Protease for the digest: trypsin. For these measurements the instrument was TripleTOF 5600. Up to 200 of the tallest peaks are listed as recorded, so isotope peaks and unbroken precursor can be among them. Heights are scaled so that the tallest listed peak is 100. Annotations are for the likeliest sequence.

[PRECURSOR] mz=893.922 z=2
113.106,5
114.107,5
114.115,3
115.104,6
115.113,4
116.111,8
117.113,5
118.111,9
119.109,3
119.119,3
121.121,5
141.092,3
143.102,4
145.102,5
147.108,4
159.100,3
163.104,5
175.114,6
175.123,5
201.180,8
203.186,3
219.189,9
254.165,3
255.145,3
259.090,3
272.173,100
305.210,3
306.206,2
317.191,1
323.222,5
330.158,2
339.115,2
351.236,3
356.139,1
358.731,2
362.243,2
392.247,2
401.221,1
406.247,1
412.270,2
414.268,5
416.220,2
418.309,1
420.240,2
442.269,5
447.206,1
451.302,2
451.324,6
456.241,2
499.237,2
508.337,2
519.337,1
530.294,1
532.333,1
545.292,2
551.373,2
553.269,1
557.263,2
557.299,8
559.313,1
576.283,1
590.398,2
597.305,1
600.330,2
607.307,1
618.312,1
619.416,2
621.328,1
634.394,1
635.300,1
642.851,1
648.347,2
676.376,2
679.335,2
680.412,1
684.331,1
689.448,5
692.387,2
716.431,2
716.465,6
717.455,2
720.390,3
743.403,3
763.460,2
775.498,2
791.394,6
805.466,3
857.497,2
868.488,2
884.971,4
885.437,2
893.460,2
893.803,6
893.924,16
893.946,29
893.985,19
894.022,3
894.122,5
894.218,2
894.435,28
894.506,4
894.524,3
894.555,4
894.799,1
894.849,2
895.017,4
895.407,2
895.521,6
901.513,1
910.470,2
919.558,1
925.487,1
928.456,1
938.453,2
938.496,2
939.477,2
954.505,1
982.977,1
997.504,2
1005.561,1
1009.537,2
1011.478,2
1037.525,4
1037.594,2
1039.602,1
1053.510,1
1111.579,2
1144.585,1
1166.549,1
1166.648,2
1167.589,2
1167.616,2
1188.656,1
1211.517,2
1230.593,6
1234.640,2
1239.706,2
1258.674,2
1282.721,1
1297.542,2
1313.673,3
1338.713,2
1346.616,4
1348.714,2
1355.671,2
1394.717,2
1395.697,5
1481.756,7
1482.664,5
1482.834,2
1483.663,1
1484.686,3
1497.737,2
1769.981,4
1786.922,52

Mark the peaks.
113.106 reporter ion, 114.107 reporter ion, 114.115 reporter ion, 115.104 reporter ion, 115.113 reporter ion, 116.111 reporter ion, 117.113 reporter ion, 118.111 reporter ion, 119.109 reporter ion, 119.119 reporter ion, 121.121 reporter ion, 255.145 y2-NH3+, 272.173 y2+, 305.210 whole tag, 414.268 a1+, 442.269 b1+, 557.299 b2+, 791.394 b4+, 885.437 precursor-NH3++, 910.470 a5+, 938.453 b5+, 1009.537 a6+, 1037.525 b6+, 1230.593 y10+, 1313.673 b8+

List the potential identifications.
(itraq8)-HDYAFVEFSDPR (very high)

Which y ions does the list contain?
y2 and y10.

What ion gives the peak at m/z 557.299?
m/z 557.299, ion b2+, the first 2 residues (HD), charge 1+.

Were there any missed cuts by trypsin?
The peptide contains none.